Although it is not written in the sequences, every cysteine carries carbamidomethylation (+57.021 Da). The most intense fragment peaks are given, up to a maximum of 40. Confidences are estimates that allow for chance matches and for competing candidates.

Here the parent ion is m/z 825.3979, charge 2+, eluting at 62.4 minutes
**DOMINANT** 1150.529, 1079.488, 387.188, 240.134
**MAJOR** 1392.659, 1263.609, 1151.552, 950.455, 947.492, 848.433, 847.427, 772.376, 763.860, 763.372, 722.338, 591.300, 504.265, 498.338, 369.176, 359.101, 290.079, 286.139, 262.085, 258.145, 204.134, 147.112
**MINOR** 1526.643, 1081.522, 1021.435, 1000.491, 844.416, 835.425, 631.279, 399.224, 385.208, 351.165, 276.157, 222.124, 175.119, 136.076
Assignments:
y1: 147.112
y2: 276.157
y4: 504.265
y5: 591.300
y6: 722.338
y7: 835.425
y8: 950.455
y9: 1079.488
y10: 1150.529
y11: 1263.609
y12: 1392.659
b2: 258.145
b3: 387.188
b2-H2O: 240.134
b3-H2O: 369.176
Assignment: EKELAEDIMSVEEK - 0.99
Formula: C69H116N16O28S | Monoisotopic mass: 1648.7866 Da | Share of listed intensity explained: 53% | Bonds covered: 11 of 13 | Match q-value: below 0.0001 | Source protein: Tetratricopeptide repeat protein 19, mitochondrial (TTC19, Q6DKK2) | Protein's organism: Homo sapiens | Measured neutral mass: 1648.781 Da | Residues whose order the peaks leave open: E1-K2, V11-E12

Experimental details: The material is from Homo sapiens. Experimental condition: material: retinal pigment epithelium, organelle-enriched fraction; clinical group: no AMD (Minnesota Grading System stage 1). Digestion: trypsin. Measured on Orbitrap Fusion Lumos.